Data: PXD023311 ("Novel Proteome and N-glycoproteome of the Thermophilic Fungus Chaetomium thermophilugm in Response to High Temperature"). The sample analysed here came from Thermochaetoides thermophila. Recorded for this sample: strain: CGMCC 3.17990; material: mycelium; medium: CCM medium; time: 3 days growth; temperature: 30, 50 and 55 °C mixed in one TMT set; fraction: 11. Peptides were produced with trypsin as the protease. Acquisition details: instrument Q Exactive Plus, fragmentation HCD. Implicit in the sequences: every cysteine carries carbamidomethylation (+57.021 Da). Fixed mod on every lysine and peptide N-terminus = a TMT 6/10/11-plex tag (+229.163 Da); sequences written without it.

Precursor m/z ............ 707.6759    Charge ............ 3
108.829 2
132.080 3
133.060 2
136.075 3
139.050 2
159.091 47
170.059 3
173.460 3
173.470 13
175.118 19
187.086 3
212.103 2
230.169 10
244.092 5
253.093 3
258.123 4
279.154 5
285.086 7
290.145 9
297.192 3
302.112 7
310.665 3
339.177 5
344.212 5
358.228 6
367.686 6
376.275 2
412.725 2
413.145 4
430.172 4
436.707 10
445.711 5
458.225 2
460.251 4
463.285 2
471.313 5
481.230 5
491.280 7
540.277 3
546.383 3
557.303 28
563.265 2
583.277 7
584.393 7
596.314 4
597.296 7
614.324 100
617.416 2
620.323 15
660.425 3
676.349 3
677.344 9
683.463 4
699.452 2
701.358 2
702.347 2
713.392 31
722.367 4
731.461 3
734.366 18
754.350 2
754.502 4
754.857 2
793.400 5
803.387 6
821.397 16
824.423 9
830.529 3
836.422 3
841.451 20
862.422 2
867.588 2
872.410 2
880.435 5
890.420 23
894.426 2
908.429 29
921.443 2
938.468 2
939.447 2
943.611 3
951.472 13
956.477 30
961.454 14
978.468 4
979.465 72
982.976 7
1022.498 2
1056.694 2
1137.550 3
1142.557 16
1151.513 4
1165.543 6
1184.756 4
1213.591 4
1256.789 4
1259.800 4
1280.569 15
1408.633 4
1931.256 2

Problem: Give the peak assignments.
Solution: 614.32 = y6, 979.47 = b8, 159.09 = imm. W, 713.39 = y7, 956.48 = y9, 908.43 = b7, 557.30 = y5, 890.42 = b7-18, 841.45 = y8, 175.12 = y1, 734.37 = b5, 1142.56 = y10, 821.40 = b6, 620.32 = b3, 1280.57 = b10, 961.45 = b8-18, 951.47 = a8, 230.17 = intact tag, 824.42 = y8-17, 677.34 = b4, 290.15 = y2, 491.28 = b2, 302.11 = internal WD, 597.30 = y6-17, 803.39 = b6-18, 1165.54 = b9, 244.09 = internal DQ, 793.40 = a6, 880.44 = a7, 279.15 = y5^2, 344.21 = b1, 460.25 = y4, 258.12 = internal AW, 596.31 = y6-18, 1408.63 = b11, 1213.59 = y11, 430.17 = internal WDQ, 1137.55 = a9, 540.28 = y5-17, 463.29 = a2, 938.47 = y9-18, 939.45 = y9-17, 212.10 = internal GPG, 563.27 = y10-17^2

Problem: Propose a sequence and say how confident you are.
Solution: NFEGGSSAWDQVGPGIDR
Match confidence: 0.99
Lower-ranked matches: none found

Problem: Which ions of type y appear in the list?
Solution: y1, y2, y4, y5, y6, y7, y8, y9, y10 and y11.

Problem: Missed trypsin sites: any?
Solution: Missed sites: 0.